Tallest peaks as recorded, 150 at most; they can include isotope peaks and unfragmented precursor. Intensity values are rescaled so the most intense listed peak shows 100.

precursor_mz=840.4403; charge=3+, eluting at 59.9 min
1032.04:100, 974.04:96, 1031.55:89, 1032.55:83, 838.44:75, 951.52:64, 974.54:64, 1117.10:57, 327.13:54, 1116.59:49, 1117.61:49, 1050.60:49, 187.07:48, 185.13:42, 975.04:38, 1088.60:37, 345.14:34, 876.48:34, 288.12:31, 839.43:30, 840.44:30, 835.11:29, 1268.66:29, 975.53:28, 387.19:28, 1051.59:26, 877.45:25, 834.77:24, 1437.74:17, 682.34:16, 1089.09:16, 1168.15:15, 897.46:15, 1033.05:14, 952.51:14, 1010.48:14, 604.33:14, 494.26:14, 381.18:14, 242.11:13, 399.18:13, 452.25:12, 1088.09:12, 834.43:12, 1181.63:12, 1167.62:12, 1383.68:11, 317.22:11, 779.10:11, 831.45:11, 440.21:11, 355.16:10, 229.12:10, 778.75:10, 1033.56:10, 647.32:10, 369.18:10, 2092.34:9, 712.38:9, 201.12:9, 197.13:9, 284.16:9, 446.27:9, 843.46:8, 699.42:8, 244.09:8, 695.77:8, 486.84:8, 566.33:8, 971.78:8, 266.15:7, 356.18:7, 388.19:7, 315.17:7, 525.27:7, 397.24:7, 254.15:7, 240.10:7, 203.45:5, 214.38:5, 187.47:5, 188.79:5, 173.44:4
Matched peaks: none made
ID: unassigned
Measured neutral mass: 2518.299 Da

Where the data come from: Conditions of this sample: method: data-dependent acquisition. Proteins were digested with trypsin. Precursor fragmentation: HCD.